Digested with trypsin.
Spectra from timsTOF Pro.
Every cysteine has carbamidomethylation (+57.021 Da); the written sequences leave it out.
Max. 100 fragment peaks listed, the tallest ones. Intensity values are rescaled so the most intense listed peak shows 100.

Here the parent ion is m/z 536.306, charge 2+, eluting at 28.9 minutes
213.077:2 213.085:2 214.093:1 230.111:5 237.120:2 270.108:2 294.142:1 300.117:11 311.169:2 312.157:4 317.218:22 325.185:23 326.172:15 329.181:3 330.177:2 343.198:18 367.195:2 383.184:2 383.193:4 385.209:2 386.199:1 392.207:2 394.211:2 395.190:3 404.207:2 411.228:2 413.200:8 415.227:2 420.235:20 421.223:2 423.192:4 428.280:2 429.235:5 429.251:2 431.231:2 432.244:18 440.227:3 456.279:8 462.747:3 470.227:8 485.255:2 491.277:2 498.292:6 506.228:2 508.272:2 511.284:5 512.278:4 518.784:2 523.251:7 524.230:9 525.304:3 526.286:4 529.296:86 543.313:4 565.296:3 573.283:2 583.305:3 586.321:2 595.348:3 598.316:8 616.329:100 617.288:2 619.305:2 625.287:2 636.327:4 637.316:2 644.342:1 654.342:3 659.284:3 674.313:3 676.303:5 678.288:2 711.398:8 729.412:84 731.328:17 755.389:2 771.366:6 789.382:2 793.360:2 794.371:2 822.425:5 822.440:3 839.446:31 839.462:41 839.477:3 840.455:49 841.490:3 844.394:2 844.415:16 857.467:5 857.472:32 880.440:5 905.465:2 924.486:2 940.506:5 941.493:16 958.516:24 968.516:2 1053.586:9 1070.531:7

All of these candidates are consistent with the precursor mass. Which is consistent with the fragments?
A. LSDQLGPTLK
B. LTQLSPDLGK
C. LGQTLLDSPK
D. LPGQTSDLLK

Choose B, LTQLSPDLGK. For the b and y ions, the match counts are 1 for A, 12 for B, 1 for C and 2 for D.

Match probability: 99%
Matched peaks:
- 616.33: y6
- 529.30: y5
- 729.41: y7
- 839.46: y8-H2O
- 857.47: y8
- 958.52: y9
- 325.19: b3-H2O
- 317.22: y3
- 420.24: y8-H2O 2+
- 343.20: b3
- 432.24: y4
- 941.49: y9-NH3
- 326.17: b3-NH3
- 300.12: int SPD
- 711.40: y7-H2O
- 413.20: int LSPD
- 456.28: b4
- 598.32: y6-H2O
- 230.11: int TQ
- 940.51: y9-H2O
- 429.24: y8 2+
- 511.28: y5-H2O
- 543.31: b5
- 526.29: b5-NH3
- 383.19: int PDLG
- 329.18: int QLS
- 525.30: b5-H2O
- 311.17: int QLS-H2O
- 213.09: int PD
- 755.39: b7